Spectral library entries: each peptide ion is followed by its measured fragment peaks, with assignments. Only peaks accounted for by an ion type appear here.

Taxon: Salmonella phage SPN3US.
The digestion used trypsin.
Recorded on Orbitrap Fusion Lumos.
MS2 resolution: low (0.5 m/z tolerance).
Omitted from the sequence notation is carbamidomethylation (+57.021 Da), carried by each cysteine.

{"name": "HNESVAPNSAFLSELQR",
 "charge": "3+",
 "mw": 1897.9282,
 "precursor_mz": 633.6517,
 "peakList": [[120.14, 450, "imm. F"], [175.14, 197, "y1"], [191.15, 87, "b3^2"], [252.14, 101, "b2"], [303.25, 90, "y2"], [373.20, 90, "y6^2"], [381.24, 92, "b3"], [416.28, 146, "y3"], [425.29, 110, "b8^2"], [468.71, 246, "b9^2"], [545.31, 178, "y4"], [567.30, 187, "b5"], [620.32, 115, "b6-H2O"], [638.31, 1000, "b6"], [639.36, 101, "b6 isotope"], [745.45, 578, "y6"], [746.45, 85, "y6 isotope"], [849.44, 104, "b8"], [892.52, 700, "y7"], [893.57, 91, "y7 isotope"], [918.41, 138, "b9-H2O"], [963.58, 120, "y8"], [1007.42, 177, "b10"], [1050.61, 90, "y9"]]}
Probability: 0.99

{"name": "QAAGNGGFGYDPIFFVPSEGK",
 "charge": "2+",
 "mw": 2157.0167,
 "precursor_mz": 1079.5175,
 "peakList": [[120.02, 71, "imm. F"], [129.11, 68, "y1-H2O"], [147.13, 43, "y1"], [172.00, 51, "a2"], [183.12, 94, "b2-NH3"], [187.13, 42, "y2-NH3"], [200.13, 77, "b2"], [204.12, 110, "y2"], [243.09, 72, "a3"], [254.11, 60, "b3-NH3"], [271.08, 69, "b3"], [300.15, 45, "a4"], [315.17, 113, "y3-H2O"], [333.25, 114, "y3"], [402.21, 50, "y4-H2O"], [420.20, 114, "y4"], [425.12, 59, "b5-NH3"], [471.26, 41, "a6"], [482.15, 109, "b6-NH3"], [483.04, 49, "b6-NH3 isotope"], [517.18, 1000, "y5"], [518.21, 106, "y5 isotope"], [539.28, 78, "b7-NH3"], [616.27, 165, "y6"], [763.33, 70, "y7"], [910.40, 82, "y8"]]}
Probability: 0.99